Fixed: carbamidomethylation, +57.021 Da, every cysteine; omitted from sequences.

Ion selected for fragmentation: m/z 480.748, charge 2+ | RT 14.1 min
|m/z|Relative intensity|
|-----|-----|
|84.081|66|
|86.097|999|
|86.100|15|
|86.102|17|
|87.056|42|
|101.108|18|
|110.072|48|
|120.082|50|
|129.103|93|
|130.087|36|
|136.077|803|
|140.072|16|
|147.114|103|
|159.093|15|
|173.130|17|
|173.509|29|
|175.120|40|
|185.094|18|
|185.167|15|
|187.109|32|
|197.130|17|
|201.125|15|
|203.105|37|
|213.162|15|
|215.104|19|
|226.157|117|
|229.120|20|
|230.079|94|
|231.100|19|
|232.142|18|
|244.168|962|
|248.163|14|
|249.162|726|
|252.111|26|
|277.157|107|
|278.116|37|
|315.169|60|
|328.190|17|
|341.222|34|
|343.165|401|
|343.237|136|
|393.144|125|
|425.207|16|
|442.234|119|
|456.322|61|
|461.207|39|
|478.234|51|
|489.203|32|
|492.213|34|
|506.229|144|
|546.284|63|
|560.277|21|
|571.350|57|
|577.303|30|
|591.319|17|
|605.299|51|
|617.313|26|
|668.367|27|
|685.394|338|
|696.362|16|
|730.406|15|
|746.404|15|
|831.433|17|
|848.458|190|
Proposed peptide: ETLTMHTK
How sure: 0.60
Other contenders: anything else - 0.40
Fragment matches:
K-NH3 immonium 84.08
L/I immonium 86.10
K immonium 101.11
H immonium 110.07
y1-H2O 129.10
y1-NH3 130.09
y1 147.11
a2 203.11
b2 231.10
y2 248.16
y5 617.31

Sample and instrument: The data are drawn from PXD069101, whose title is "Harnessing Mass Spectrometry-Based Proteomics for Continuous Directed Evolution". Source species: Saccharomyces cerevisiae. Yeast OrthoRep populations carrying the Arabidopsis methionine synthases AtMS1 or AtMS2 were continuously evolved under rising selenomethionine in methionine-free medium. Label-free untargeted proteomics compared evolved with unevolved (starter) populations of each enzyme to assess target enzyme abundance and host methionine metabolic adaptation. Protein digestion was performed with trypsin. Spectra were acquired by HCD fragmentation.